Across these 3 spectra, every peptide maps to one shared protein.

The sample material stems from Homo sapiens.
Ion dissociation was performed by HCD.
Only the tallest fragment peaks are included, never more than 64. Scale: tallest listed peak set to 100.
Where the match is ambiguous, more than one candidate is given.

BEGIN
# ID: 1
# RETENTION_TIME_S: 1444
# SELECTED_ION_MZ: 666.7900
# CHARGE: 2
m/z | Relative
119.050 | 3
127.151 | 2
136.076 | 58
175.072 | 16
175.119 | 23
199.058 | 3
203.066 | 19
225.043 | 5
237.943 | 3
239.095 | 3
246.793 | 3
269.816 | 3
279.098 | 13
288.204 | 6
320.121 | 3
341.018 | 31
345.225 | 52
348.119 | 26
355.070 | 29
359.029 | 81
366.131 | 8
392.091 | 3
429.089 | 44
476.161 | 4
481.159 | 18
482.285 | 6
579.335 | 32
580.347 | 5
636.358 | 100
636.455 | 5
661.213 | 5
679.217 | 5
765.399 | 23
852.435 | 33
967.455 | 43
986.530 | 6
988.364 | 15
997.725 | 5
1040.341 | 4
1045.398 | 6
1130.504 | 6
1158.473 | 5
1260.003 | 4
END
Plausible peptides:
1. DSYDSEGPHGLR 90%
Peak annotations: imm Y (136.076) | a2 (175.072) | y1 (175.119) | b2 (203.066) | internal YD (279.098) | y2 (288.204) | y3 (345.225) | b3-H2O (348.119) | b3 (366.131) | b4 (481.159) | y4 (482.285) | y5 (579.335) | y6 (636.358) | b6-H2O (679.217) | y7 (765.399) | y8 (852.435) | y9 (967.455) | b9 (988.364) | b10 (1045.398) | b11 (1158.473)

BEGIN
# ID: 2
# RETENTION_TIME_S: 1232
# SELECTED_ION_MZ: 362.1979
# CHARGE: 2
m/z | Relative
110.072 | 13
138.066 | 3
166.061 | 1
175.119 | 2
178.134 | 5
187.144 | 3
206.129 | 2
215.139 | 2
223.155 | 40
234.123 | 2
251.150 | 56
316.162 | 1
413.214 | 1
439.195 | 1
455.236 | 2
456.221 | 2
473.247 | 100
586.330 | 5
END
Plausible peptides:
1. HLPGSGR 95%
Peak annotations: imm H (110.072) | y1 (175.119) | a2 (223.155) | b2 (251.150) | y5-H2O (455.236) | y5-NH3 (456.221) | y5 (473.247) | y6 (586.330)

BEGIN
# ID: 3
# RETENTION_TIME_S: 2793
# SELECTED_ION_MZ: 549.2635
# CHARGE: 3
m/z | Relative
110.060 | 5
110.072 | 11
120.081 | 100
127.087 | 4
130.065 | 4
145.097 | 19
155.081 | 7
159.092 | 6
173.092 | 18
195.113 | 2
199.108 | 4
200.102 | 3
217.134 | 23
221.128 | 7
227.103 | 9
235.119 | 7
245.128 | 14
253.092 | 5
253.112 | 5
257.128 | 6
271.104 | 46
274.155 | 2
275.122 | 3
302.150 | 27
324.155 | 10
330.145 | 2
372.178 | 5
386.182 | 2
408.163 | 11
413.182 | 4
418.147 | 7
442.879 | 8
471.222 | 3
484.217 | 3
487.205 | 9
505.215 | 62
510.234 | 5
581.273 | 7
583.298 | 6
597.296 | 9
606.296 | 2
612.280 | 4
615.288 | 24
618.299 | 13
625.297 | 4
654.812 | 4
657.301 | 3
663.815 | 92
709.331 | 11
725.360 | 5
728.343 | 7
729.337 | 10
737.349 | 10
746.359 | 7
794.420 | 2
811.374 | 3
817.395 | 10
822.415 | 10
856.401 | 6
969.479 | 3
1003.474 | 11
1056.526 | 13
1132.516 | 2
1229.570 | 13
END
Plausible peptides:
1. ATFPPEWAQLPHHD 99%
Peak annotations: imm H (110.072) | imm F (120.081) | a2 (145.097) | b2-H2O (155.081) | imm W (159.092) | b2 (173.092) | internal PP (195.113) | internal PE-CO (199.108) | internal AQ (200.102) | internal FP-CO (217.134) | internal PE (227.103) | internal PH (235.119) | internal FP (245.128) | y2-H2O (253.092) | y4 2+ (253.112) | y2 (271.104) | b3-H2O (302.150) | internal PPE (324.155) | internal PHH (372.178) | internal WAQ (386.182) | y3 (408.163) | internal PEW (413.182) | y11 3+ (442.879) | internal FPPE (471.222) | internal PEWA (484.217) | y4-H2O (487.205) | y4 (505.215) | internal PPEW (510.234) | internal PPEWA (581.273) | internal PEWAQ (612.280) | y10 2+ (615.288) | y5 (618.299) | b6-H2O (625.297) | y11-H2O 2+ (654.812) | y11 2+ (663.815) | internal PPEWAQ (709.331) | internal PEWAQL (725.360) | y6-H2O (728.343) | y6-NH3 (729.337) | y12 2+ (737.349) | y6 (746.359) | b7-H2O (811.374) | y7 (817.395) | y8 (1003.474) | y9 (1132.516) | y10 (1229.570)

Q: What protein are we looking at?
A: Gamma-glutamylaminecyclotransferase (GGACT, Q9BVM4).

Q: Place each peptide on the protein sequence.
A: HLPGSGR (55-61), ATFPPEWAQLPHHD (122-135), DSYDSEGPHGLR (135-146).

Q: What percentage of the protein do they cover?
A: 32 of 153 residues, which is 21%.